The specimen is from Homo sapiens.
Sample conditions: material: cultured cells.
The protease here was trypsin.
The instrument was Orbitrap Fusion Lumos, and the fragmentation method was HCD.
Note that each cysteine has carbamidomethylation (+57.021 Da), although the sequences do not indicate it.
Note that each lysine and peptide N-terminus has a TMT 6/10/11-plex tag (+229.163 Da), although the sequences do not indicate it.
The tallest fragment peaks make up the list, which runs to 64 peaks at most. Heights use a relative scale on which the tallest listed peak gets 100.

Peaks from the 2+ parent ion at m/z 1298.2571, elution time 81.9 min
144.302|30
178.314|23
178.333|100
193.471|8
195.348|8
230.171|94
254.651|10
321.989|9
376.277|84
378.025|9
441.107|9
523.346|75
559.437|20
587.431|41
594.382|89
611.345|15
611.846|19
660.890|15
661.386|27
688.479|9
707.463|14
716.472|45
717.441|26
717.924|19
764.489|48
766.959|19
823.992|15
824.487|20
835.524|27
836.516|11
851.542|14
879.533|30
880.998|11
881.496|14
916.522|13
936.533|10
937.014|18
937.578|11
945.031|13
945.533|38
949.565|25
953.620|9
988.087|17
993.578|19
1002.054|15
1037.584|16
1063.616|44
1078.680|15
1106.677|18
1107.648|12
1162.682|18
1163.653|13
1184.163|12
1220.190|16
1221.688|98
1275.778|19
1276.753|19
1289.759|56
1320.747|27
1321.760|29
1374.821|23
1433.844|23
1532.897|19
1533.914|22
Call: KEYGGLDVLVNNAGIAFK
Certainty: high
PTMs: only the fixed ones
Calculated mass: 2594.5041 Da
Mass error: -1.7 ppm
Explained intensity: 66%
Cleavages seen: 16 of 17
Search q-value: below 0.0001
Source protein: Carbonyl reductase [NADPH] 1 (CBR1, P16152)
Location: 79-96
Neutral mass: 2594.500 Da
Order not shown by the fragments: none
Matched peaks:
144.302|30 unknown
178.314|23 unknown
178.333|100 unknown
193.471|8 unknown
195.348|8 unknown
230.171|94 whole tag
254.651|10 unknown
321.989|9 unknown
376.277|84 y1
378.025|9 unknown
441.107|9 unknown
523.346|75 y2
559.437|20 a1
587.431|41 b1
594.382|89 y3
611.345|15 unknown
611.846|19 unknown
660.890|15 unknown
661.386|27 unknown
688.479|9 a2
707.463|14 y4
716.472|45 b2
717.441|26 unknown
717.924|19 unknown
764.489|48 y5
766.959|19 b10++
823.992|15 b11++
824.487|20 b11++ iso1
835.524|27 y6
836.516|11 unknown
851.542|14 a3
879.533|30 b3
880.998|11 b12++
881.496|14 b12++ iso1
916.522|13 b13++
936.533|10 unknown
937.014|18 unknown
937.578|11 unknown
945.031|13 b14++
945.533|38 unknown
949.565|25 y7
953.620|9 unknown
988.087|17 unknown
993.578|19 b5
1002.054|15 unknown
1037.584|16 unknown
1063.616|44 y8
1078.680|15 unknown
1106.677|18 b6
1107.648|12 unknown
1162.682|18 y9
1163.653|13 unknown
1184.163|12 unknown
1220.190|16 unknown
1221.688|98 b7
1275.778|19 y10
1276.753|19 unknown
1289.759|56 precursor-NH3++
1320.747|27 b8
1321.760|29 b8 iso1
1374.821|23 y11
1433.844|23 b9
1532.897|19 b10
1533.914|22 unknown